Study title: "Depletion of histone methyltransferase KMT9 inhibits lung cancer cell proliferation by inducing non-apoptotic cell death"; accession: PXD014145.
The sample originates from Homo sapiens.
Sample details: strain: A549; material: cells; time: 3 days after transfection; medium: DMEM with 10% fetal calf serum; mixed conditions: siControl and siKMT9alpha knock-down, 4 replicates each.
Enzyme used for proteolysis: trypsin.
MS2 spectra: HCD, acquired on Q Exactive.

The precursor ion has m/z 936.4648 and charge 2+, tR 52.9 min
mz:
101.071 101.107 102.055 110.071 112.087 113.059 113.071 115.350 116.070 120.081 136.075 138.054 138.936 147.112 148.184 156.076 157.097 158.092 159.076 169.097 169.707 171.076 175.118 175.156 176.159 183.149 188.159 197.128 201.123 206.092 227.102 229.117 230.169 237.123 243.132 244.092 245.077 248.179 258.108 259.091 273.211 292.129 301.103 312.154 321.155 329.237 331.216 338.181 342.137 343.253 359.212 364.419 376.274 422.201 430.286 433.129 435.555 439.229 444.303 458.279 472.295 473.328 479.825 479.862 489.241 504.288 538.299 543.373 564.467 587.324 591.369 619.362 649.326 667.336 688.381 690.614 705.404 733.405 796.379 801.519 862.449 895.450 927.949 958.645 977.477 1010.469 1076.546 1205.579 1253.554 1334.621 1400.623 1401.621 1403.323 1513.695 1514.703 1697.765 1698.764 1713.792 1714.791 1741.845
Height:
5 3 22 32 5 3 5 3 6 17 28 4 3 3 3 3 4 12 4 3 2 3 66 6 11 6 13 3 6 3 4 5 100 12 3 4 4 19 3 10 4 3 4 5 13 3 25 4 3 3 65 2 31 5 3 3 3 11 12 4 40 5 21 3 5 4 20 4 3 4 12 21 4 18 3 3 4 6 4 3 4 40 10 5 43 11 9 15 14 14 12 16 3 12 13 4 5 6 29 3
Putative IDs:
#1 (tmt)-ELFNEDVEEVTYR (99%)
Mods: a TMT 6/10/11-plex tag on the N-terminus; Molecular formula: C80[13C]4H127N18[15N]O29; Calculated mass: 1870.9152 Da; Explained intensity: 68%; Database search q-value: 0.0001; Protein: Nuclear prelamin A recognition factor (NARF, Q9UHQ1); Precursor neutral mass: 1870.915 Da
Assigned peaks:
* 102.055 = imm(E)
* 112.087 = imm(R-NH3)
* 120.081 = imm(F)
* 136.075 = imm(Y)
* 158.092 = y1-NH3
* 175.118 = y1
* 201.123 = int. VT
* 229.117 = int. VE
* 230.169 = tag ion
* 244.092 = int. NE
* 245.077 = int. ED
* 259.091 = int. EE
* 321.155 = y2-NH3
* 331.216 = a1
* 338.181 = y2
* 359.212 = b1
* 422.201 = y3-NH3
* 439.229 = y3
* 444.303 = a2
* 472.295 = b2
* 538.299 = y4
* 591.369 = a3
* 619.362 = b3
* 649.326 = y5-H2O
* 667.336 = y5
* 733.405 = b4
* 796.379 = y6
* 862.449 = b5
* 895.450 = y7
* 927.949 = prec-NH3++
* 977.477 = b6
* 1010.469 = y8
* 1076.546 = b7
* 1205.579 = b8
* 1253.554 = y10
* 1334.621 = b9
* 1400.623 = y11
* 1401.621 = y11 M+1
* 1513.695 = y12
* 1514.703 = y12 M+1